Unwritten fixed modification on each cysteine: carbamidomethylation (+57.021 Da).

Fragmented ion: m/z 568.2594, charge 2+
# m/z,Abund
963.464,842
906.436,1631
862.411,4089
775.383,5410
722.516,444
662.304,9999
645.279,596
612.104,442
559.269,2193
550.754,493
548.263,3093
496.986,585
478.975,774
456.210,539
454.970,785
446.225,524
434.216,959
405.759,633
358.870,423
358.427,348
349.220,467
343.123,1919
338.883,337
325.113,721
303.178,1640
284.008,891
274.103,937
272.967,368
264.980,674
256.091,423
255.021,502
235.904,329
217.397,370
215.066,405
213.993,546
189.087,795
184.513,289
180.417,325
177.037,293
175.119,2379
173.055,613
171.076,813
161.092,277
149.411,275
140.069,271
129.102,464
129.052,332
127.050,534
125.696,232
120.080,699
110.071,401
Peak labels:
161.092 internal TS-CO
171.076 internal TS-H2O
173.055 b2
175.119 y1
189.087 internal TS
256.091 b3-H2O
274.103 b3
303.178 y2
343.123 b4-H2O
434.216 y3
456.210 b5-H2O
548.263 y4
645.279 y5-NH3
662.304 y5
775.383 y6
862.411 y7
963.464 y8
Best hit: GDTSLNNMQR (confidence 0.99)
Modified residues: none
Calculated monoisotopic mass: 1134.5088 Da
Bond coverage: 8 of 9
Neutral mass: 1134.504 Da
Residues whose order the peaks leave open: G1-D2

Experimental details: The sample was prepared from Homo sapiens. The technique used to fragment the peptides was HCD.